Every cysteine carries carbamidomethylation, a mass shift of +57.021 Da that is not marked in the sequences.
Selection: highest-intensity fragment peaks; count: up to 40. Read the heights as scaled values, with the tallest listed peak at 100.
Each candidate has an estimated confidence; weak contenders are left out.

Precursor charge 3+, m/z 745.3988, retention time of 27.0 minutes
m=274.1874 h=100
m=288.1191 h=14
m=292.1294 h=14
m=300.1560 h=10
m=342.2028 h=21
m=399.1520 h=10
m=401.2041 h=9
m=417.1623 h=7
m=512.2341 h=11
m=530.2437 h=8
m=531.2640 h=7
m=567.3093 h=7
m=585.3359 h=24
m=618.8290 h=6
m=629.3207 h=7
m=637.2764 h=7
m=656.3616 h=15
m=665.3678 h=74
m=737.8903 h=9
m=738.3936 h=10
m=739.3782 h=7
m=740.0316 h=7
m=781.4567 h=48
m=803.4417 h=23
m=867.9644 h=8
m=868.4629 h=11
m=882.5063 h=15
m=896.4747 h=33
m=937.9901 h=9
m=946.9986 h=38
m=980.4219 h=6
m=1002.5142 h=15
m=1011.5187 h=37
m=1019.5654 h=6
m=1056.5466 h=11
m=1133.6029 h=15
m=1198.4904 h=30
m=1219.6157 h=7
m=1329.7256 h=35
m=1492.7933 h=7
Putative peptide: VLETGEIYPVGGHTPVPVDVR
P(correct): 0.99
Mods: none
Molecular formula: C101H160N26O31
Calculated mass: 2233.1743 Da
Mass error: +0.1 ppm
Taxon: Myxococcus xanthus
Marked peaks:
274.19	y2
585.34	y5
781.46	y7
882.51	y8
1019.57	y9
1133.60	y11
567.31	y11 2+
1329.73	y13
665.37	y13 2+
1492.79	y14
803.44	y15 2+
867.96	y16 2+
896.47	y17 2+
947.00	y18 2+
1011.52	y19 2+
342.20	b3
629.32	b6
1002.51	b9
656.36	y13-H2O 2+
737.89	y14-H2O 2+
738.39	y14-NH3 2+
937.99	y18-H2O 2+
288.12	ETG internal
300.16	GEI internal
401.20	LETG internal
417.16	ETGE internal
868.46	y16 2+ isotope

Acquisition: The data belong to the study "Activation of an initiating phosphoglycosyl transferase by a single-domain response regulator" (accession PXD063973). Species: Myxococcus xanthus DK 1622. Experimental condition: strain: DK1622 background; material: cells. The peptides result from digestion with trypsin. Spectra were acquired by HCD fragmentation; the instrument was Orbitrap Exploris 480.